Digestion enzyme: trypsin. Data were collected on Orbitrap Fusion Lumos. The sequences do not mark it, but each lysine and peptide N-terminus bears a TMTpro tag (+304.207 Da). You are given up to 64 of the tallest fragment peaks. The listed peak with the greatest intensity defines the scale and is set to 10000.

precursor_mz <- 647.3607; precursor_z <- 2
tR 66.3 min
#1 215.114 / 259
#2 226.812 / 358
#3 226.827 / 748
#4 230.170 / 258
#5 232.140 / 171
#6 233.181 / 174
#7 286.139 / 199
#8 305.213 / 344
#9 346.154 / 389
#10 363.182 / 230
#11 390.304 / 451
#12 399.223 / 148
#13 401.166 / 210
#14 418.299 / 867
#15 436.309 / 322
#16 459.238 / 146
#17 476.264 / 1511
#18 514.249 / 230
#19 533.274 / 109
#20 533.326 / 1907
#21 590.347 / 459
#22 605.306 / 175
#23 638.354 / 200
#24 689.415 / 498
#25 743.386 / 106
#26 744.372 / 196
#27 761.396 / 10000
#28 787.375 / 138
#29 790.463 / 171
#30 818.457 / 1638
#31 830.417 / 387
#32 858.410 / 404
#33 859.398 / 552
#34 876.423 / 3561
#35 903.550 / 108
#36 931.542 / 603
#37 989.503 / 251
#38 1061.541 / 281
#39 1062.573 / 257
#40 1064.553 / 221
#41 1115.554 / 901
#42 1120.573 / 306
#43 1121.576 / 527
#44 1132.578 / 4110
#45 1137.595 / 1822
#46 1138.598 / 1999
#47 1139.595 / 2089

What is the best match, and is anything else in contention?
#1 LN[+0.9840]GVELMGR, very strong, 99%

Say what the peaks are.
761.396 -> y7 | 876.423 -> y8 | 533.326 -> b2 | 818.457 -> b5 | 476.264 -> y4 | 418.299 -> b1 | 931.542 -> b6 | 859.398 -> y8-17 | 689.415 -> b4 | 590.347 -> b3 | 390.304 -> a1 | 858.410 -> y8-18 | 346.154 -> y3-17 | 305.213 -> intact tag | 215.114 -> y2-17 | 1062.573 -> b7 | 363.182 -> y3 | 401.166 -> int. N[+0.9840]GVE | 638.354 -> precursor-18(2+) | 286.139 -> int. GVE | 744.372 -> y7-17 | 605.306 -> y5 | 790.463 -> a5 | 232.140 -> y2 | 399.223 -> int. GVEL | 459.238 -> y4-17 | 903.550 -> a6 | 743.386 -> y7-18

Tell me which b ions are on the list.
b1, b2, b3, b4, b5, b6 and b7.

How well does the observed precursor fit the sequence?
Error -1.1 ppm vs. calculated m/z 647.3614.

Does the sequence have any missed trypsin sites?
No.

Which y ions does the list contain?
y2, y3, y4, y5, y7 and y8.